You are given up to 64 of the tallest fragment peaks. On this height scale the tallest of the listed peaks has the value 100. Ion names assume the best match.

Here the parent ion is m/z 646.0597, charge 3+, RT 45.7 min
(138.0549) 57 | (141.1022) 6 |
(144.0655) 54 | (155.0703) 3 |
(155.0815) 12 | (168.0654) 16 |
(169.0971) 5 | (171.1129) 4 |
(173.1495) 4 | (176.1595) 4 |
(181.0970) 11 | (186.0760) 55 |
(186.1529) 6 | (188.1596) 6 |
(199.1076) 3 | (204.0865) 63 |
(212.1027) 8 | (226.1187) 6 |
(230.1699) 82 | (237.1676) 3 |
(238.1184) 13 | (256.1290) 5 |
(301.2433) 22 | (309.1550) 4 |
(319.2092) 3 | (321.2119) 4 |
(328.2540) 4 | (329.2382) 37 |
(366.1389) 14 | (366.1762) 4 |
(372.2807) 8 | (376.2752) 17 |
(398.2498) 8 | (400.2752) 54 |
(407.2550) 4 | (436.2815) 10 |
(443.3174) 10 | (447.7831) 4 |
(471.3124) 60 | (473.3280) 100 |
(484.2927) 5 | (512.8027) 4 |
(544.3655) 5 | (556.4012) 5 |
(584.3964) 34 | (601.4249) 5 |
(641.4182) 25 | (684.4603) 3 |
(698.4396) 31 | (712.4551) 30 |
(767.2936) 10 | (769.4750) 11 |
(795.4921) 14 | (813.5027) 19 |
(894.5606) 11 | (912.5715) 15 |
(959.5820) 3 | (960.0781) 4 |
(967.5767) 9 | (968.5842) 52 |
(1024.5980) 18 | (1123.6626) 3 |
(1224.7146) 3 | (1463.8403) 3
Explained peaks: 376.2752 y1 +K[TMT6plex]; 473.3280 y2 +P; 237.1676 y2(2+); 544.3655 y3 +A; 641.4182 y4 +P; 321.2119 y4(2+); 698.4396 y5 +G; 769.4750 y6 +A; 967.5767 y8 +PT; 484.2927 y8(2+); 1024.5980 y9 +G; 512.8027 y9(2+); 1123.6626 y10 +V; 1224.7146 y11 +T; 329.2382 b1 +[TMT6plex]-V; 400.2752 b2 +A; 471.3124 b3 +A; 584.3964 b4 +L; 712.4551 b5 +Q; 813.5027 b6 +T; 912.5715 b7 +V; 1463.8403 b14; 795.4921 b6-H2O; 894.5606 b7-H2O; 301.2433 a1; 372.2807 a2; 443.3174 a3; 556.4012 a4; 684.4603 a5; 968.5842 precursor(2+); 141.1022 int(PA-CO); 155.0815 int(GP); 169.0971 int(PA); 171.1129 int(PT-CO); 181.0970 int(PT-H2O); 199.1076 int(PT); 226.1187 int(AGP); 238.1184 int(GPT-H2O); 256.1290 int(GPT); 230.1699 tag ion
Best candidate: [TMT6plex]-VAALQTVGPTAGPAPK[TMT6plex] (firm, 99%)
Modifications: a TMT 6/10/11-plex tag on the N-terminus and a TMT 6/10/11-plex tag on K16 | Elemental formula: C82[13C]8H152N20[15N]2O24 | Intensity explained: 68% | Bonds covered: 14 of 15 | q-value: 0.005 | Protein match: Uncharacterized protein KIAA2013 (KIAA2013, Q8IYS2) | Species: Homo sapiens | Precursor neutral mass: 1935.157 Da | Residues the ladder does not order: P9-T10

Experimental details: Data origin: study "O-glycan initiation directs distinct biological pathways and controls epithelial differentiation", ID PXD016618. The sample is from Homo sapiens. Sample conditions: run type: fraction series; strain: HaCaT; material: keratinocyte cell line; extract: Jacalin lectin enriched desialylated O-glycopeptides; method: TMT10plex, Orbitrap Fusion, HCD/ETD; mixed conditions: wild type, GALNT1 knockout, GALNT2 knockout, GALNT3 knockout (three clones each); fraction: high pH fraction 8. Digestion enzyme: trypsin.